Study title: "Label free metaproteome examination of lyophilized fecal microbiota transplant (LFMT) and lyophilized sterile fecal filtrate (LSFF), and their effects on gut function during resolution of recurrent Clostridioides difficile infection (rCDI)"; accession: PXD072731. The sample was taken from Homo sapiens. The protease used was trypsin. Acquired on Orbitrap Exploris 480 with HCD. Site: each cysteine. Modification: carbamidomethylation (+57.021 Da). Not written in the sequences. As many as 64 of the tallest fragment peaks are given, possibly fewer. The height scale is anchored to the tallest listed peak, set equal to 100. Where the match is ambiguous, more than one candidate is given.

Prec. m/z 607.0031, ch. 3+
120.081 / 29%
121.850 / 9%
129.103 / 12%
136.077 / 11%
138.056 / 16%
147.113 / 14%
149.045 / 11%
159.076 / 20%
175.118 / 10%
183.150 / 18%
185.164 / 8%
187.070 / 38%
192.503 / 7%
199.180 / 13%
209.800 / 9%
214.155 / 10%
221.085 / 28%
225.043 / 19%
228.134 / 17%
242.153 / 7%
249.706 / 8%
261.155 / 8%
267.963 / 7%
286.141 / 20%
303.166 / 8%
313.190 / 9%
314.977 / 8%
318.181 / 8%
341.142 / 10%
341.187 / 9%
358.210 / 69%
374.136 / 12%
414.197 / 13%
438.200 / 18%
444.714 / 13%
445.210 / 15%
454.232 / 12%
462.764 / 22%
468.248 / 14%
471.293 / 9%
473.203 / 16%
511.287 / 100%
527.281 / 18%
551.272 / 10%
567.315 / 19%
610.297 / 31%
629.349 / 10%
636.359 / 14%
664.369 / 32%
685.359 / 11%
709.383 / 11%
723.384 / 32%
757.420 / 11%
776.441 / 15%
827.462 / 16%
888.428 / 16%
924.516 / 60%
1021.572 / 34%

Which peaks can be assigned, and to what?
147.11 is y1, 261.16 is y2, 358.21 is y3, 471.29 is y4, 827.46 is y8, 924.52 is y9, 462.76 is y9(2+), 1021.57 is y10, 511.29 is y10(2+), 187.07 is b2, 286.14 is b3, 414.20 is b4, 527.28 is b5, 685.36 is b7, 129.10 is y1-H2O, 341.19 is y3-NH3, 159.08 is a2, 228.13 is internal-VQ, 313.19 is internal-QLA, 438.20 is internal-PPAGD, 454.23 is internal-PAGDI, 567.32 is internal-PAGDIL

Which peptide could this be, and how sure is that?
DAVQLASLPPAGDILPNK
Reliability: high

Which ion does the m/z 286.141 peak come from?
What appears at m/z 286.141 is b3, namely the first 3 residues (DAV), charge 1+.